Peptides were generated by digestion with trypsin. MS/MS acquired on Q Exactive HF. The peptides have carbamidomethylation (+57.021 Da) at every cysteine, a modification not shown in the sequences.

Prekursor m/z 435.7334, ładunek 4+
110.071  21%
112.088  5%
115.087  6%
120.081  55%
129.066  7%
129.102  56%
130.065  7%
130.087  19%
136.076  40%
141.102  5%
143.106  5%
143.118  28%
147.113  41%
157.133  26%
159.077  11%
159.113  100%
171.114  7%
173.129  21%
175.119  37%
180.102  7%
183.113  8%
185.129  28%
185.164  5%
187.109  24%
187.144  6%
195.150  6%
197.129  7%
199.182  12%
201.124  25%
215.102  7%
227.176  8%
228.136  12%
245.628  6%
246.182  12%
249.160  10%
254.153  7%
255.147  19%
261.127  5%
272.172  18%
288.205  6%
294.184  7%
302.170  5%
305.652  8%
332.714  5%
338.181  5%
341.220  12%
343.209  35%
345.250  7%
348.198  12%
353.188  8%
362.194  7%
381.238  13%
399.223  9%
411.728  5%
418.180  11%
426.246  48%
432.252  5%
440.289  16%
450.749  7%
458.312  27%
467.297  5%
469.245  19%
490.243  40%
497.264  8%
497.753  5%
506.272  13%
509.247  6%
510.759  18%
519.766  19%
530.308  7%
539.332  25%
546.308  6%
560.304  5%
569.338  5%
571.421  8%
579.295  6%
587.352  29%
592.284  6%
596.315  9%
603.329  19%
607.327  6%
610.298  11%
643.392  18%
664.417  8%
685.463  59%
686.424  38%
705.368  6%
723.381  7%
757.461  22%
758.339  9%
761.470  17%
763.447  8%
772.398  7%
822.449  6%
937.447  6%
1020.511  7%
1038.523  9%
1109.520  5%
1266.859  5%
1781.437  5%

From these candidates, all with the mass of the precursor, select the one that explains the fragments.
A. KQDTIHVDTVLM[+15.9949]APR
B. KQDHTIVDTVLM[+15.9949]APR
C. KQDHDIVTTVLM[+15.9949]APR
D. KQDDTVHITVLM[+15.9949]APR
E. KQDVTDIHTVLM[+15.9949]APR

Candidate B: KQDHTIVDTVLM[+15.9949]APR. Matched b and y ions by option: 14 for A, 17 for B, 11 for C, 10 for D and 10 for E.

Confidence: 99%
Matched peaks: b2-H2O 2+ = 120.08, y4-CH4SO = 426.25, y4 = 490.24, y1 = 175.12, y3 = 343.21, y5-CH4SO = 539.33, imm H = 110.07, b9 2+ = 519.77, y2-NH3 = 255.15, y5 = 603.33, b8 2+ = 469.25, b9-H2O 2+ = 510.76, y2 = 272.17, b5 = 610.30, b9 = 1038.52, b5 2+ = 305.65, b6-H2O 2+ = 353.19, b6 2+ = 362.19, b6 = 723.38, b9-H2O = 1020.51, b5-H2O = 592.28, b7 = 822.45, b4 = 509.25, b6-H2O = 705.37, y4 2+ = 245.63, imm R-NH3 = 112.09, b7 2+ = 411.73, y5 2+ = 302.17